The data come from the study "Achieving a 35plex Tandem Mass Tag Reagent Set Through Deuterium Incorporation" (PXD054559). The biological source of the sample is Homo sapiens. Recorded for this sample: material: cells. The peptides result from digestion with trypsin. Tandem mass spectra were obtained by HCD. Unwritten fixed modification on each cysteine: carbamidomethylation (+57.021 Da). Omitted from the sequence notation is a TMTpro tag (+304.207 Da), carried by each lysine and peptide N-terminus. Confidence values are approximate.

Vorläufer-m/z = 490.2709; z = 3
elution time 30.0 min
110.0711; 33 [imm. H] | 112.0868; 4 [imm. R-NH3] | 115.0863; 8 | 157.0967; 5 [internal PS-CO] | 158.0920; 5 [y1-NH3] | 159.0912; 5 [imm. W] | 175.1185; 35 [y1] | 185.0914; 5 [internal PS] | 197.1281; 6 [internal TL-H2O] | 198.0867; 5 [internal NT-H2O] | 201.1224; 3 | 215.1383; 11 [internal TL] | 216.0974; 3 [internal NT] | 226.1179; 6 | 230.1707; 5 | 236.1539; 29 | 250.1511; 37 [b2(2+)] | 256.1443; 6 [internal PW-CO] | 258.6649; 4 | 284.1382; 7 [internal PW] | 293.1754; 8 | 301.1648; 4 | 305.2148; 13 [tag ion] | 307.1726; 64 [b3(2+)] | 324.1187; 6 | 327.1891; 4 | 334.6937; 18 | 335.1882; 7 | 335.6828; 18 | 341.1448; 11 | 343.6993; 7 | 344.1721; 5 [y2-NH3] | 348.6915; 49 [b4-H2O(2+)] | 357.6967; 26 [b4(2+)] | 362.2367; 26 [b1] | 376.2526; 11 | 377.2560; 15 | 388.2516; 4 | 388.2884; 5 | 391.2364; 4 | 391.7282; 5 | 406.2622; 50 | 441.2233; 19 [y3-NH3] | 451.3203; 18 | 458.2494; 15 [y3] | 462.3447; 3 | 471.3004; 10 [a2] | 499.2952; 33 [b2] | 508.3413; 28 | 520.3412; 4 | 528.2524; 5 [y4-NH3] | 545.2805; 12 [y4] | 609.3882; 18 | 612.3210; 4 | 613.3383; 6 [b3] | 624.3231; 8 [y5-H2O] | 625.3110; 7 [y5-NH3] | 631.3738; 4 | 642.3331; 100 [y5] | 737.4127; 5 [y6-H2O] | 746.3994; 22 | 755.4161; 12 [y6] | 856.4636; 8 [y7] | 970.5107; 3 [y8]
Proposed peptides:
#1 GHNTLPSPWR: 0.99
PTMs: only the fixed ones; Theoretical neutral mass: 1467.7907 Da; Mass error: +0.1 ppm; Matched intensity: 64%; Bonds covered: 8 of 9; Source protein: Glutamine--tRNA ligase (QARS1, P47897); Protein positions: 367-376; Protein's organism: Homo sapiens